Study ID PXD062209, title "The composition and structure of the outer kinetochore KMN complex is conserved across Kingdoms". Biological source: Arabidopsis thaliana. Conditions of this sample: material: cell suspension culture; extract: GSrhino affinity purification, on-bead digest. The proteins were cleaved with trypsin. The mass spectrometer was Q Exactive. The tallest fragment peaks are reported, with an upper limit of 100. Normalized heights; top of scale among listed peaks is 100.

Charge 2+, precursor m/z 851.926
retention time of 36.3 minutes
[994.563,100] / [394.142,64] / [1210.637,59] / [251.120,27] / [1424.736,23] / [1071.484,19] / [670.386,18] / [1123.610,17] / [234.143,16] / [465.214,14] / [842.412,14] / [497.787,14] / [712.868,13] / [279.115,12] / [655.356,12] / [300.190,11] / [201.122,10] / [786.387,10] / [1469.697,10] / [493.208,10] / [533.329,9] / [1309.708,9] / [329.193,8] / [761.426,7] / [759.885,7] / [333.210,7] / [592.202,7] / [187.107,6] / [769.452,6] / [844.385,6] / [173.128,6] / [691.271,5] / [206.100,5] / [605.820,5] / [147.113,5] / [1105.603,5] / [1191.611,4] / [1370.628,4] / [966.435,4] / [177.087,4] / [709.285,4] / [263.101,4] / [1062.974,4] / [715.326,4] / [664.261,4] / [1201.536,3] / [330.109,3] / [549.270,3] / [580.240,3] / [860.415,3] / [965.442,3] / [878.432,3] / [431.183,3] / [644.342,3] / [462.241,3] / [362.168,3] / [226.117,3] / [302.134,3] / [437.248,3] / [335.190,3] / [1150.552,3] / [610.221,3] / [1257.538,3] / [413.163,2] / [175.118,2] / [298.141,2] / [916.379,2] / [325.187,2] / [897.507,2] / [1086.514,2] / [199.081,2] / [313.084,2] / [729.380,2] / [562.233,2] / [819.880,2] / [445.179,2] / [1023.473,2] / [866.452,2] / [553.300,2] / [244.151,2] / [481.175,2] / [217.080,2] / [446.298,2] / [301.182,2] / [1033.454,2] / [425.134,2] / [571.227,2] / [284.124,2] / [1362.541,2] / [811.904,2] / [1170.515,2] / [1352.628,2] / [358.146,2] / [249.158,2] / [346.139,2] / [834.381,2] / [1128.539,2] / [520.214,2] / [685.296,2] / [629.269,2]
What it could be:
  MFDVSEPQVHSIVSK	0.99
Molecular formula: C75H119N19O24S
Explained intensity: 75%
Backbone bonds with an ion: 14 of 14
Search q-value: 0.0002
Precursor neutral mass: 1701.837 Da
Order taken from the database: none
Peak annotations: 994.56 = y9 | 394.14 = b3 | 1210.64 = y11 | 251.12 = a2 | 1424.74 = y13 | 670.39 = y6 | 1123.61 = y10 | 234.14 = y2 | 465.21 = a4 | 497.79 = y9²⁺ | 712.87 = y13²⁺ | 279.12 = b2 | 655.36 = y12²⁺ | 300.19 = internal SIV | 201.12 = internal SI | 786.39 = y14²⁺ | 1469.70 = b13 | 493.21 = b4 | 533.33 = y5 | 1309.71 = y12 | 333.21 = y3 | 187.11 = internal VS | 769.45 = y7 | 173.13 = internal SI-CO | 691.27 = b6-H2O | 605.82 = y11²⁺ | 147.11 = y1 | 1105.60 = y10-H2O | 1370.63 = b12 | 709.29 = b6 | 263.10 = internal FD | 580.24 = b5 | 462.24 = internal PQVH | 362.17 = internal FDV | 226.12 = internal PQ | 302.13 = internal DVS | 437.25 = internal VHSI | 1257.54 = b11 | 916.38 = b8-H2O | 325.19 = internal PQV | 897.51 = y8 | 562.23 = b5-H2O | 553.30 = y10-H2O²⁺ | 217.08 = internal SE | 446.30 = y4 | 1033.45 = b9 | 284.12 = internal DVS-H2O | 1170.52 = b10 | 1352.63 = b12-H2O | 629.27 = b11²⁺